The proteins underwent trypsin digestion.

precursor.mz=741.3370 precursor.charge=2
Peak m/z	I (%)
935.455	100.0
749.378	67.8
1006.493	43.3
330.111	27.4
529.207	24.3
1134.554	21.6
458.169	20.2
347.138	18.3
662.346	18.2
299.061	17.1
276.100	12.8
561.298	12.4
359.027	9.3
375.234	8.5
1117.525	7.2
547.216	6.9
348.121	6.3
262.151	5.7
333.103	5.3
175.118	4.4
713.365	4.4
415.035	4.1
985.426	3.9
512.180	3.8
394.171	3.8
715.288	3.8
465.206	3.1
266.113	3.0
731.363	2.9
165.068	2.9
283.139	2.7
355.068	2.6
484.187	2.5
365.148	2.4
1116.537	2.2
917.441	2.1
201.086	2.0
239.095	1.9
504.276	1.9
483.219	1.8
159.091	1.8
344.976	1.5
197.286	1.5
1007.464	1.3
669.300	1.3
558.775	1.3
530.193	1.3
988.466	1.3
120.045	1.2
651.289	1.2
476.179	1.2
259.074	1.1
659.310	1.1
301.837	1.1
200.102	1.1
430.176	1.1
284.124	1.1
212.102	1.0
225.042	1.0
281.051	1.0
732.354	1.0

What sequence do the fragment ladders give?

The precursor has m/z 741.3370 and charge 2+, which gives a neutral mass of 1480.659 Da.

Beginning at water plus a proton (19.018), read the y ions from the C-terminus:
y1 175.118: +156.100 = R
y2 262.151: +87.033 = S
y3 375.234: +113.083 = L/I
y4 504.276: +129.042 = E
y5 561.298: +57.022 = G
y6 662.346: +101.048 = T
y7 749.378: +87.032 = S
y8 935.455: +186.077 = W
y9 1006.493: +71.038 = A
y10 1134.554: +128.061 = Q
Interval from the last y ion to the full peptide (MH+): 347.11 = a gap, not read here

b ladder, read from the N-terminal end, beginning with a proton (1.007):
b2 201.086: +200.079 = possibly A + E
b3 348.121: +147.035 = M(+15.99)
b4 476.179: +128.058 = Q
b5 547.216: +71.037 = A

Reading, N- to C-terminus: (200.079 Da)M[Oxidation]QAWSTGELSR (unresolved stretches are given as masses). L stands for leucine or isoleucine, which have the same mass.

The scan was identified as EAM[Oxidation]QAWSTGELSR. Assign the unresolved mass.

200.079 = EA (calculated 200.080)
The peptide's calculated mass is 1480.662 Da.

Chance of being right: 99%
Annotated peaks:
y1: 175.118
y2: 262.151
y3: 375.234
y4: 504.276
y5: 561.298
y6: 662.346
y7: 749.378
y8: 935.455
y9: 1006.493
y10: 1134.554
b2: 201.086
b3: 348.121
b4: 476.179
b5: 547.216
y7-H2O: 731.363
y7-NH3: 732.354
y8-H2O: 917.441
y10-H2O: 1116.537
y10-NH3: 1117.525
y10-H2O++: 558.775
b3-CH4SO: 284.124
b3-H2O: 330.111
b4-H2O: 458.169
b5-CH4SO: 483.219
b5-H2O: 529.207
b5-NH3: 530.193
b6-CH4SO: 669.300
b6-H2O: 715.288
internal QA: 200.102
internal M[Oxidation]Q: 276.100
internal AM[Oxidation]Q: 347.138
Imm-W: 159.091